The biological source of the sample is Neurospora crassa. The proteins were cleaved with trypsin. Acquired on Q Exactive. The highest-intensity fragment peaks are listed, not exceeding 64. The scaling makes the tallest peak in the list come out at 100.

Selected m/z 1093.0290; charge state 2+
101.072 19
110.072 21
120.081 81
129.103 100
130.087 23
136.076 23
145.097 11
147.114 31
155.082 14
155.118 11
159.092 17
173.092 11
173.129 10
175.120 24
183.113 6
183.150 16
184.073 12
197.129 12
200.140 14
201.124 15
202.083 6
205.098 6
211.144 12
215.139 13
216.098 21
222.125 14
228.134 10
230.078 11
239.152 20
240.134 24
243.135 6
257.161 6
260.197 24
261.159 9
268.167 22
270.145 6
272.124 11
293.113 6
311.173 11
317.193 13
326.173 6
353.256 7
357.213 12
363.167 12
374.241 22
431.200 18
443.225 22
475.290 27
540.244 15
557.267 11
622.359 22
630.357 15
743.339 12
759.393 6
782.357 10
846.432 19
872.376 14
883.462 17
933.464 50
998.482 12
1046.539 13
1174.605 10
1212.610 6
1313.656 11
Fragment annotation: y1 +K = 147.114, y2 +I = 260.197, y3 +N = 374.241, y4 +T = 475.290, y5 +F = 622.359, y7 +NF = 883.462, y8 +D = 998.482, y10 +TL = 1212.610, y11 +T = 1313.656, b2 +KQ = 257.161, b4 +AD = 443.225, b5 +N = 557.267, b6 +W = 743.339, b7 +E = 872.376, b13^2 = 782.357, y1-H2O = 129.103, y1-NH3 = 130.087, y3-NH3 = 357.213, b2-H2O = 239.152, b2-NH3 = 240.134, b3-NH3 = 311.173, b5-NH3 = 540.244, internal-TL-H2O = 197.129, internal-NI-CO = 200.140, internal-DN-CO = 202.083, internal-TL = 215.139, internal-TN = 216.098, internal-NI = 228.134, internal-DN = 230.078, internal-FTN = 363.167, imm. Q = 101.072, imm. F = 120.081, imm. W = 159.092
ID: KQADNWETTLDNFFTNIK
P(correct): 99%
Could also be: none found
PTMs: none
Molecular formula: C98H145N25O32
Calculated monoisotopic mass: 2184.0487 Da
Precursor mass error: -2.4 ppm
Intensity explained: 61%
Cleavages seen: 13 of 17
Neutral mass: 2184.043 Da